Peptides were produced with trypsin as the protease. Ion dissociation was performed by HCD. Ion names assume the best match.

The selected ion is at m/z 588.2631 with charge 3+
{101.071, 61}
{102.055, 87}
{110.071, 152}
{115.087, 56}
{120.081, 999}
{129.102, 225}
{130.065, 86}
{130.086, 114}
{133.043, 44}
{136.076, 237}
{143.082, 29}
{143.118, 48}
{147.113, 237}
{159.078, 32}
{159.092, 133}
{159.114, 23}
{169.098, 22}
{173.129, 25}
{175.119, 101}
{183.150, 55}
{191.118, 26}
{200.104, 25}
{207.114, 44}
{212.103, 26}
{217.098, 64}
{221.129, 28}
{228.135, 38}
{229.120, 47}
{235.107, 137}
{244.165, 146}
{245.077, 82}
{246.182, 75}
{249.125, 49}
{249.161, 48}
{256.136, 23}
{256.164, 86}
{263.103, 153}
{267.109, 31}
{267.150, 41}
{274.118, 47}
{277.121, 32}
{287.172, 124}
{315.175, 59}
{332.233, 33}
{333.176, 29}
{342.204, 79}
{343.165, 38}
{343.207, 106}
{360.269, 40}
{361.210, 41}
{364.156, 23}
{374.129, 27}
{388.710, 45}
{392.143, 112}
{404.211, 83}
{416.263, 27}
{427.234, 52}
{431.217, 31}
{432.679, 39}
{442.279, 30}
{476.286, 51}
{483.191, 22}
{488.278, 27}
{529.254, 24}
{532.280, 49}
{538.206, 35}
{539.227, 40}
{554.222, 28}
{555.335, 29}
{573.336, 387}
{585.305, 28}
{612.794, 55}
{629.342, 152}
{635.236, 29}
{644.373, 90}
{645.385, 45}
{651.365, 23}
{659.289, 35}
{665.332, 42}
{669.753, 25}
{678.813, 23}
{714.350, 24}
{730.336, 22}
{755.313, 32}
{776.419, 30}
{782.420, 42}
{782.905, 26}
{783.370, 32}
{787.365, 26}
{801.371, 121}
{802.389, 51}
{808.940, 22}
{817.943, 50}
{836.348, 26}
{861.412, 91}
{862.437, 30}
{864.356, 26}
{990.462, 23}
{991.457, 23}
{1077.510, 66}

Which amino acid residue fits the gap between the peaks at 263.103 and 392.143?
The separation is 129.040, consistent with glutamate (E) at residue mass 129.043.

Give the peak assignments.
y1 +K 147.113, y2 +K(cam) 332.233, y4 +GS 476.286, y5 +P 573.336, y5++ 287.172, y6 +A 644.373, y8 +GC(cam) 861.412, y8++ 431.217, y9 +E 990.462, y10 +S 1077.510, y11++ +F 612.794, b2 +FD 263.103, b3 +E 392.143, y1-H2O 129.102, y1-NH3 130.086, y5-H2O 555.335, y7-NH3 787.365, b3-H2O 374.129, b6-H2O 755.313, a2 235.107, a3 364.156, AP internal 169.098, DE internal 245.077, PGSK(cam) internal 427.234, imm E 102.055, imm F 120.081, imm C(cam) 133.043, y9 iso1 991.457

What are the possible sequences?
{"FDEFFSEGC(cam)APGSK(cam)K": "90%"}

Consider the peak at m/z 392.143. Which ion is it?
The signal at m/z 392.143 is annotated b3: the first 3 residues (FDE), charge 1+.

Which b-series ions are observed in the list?
b2 and b3.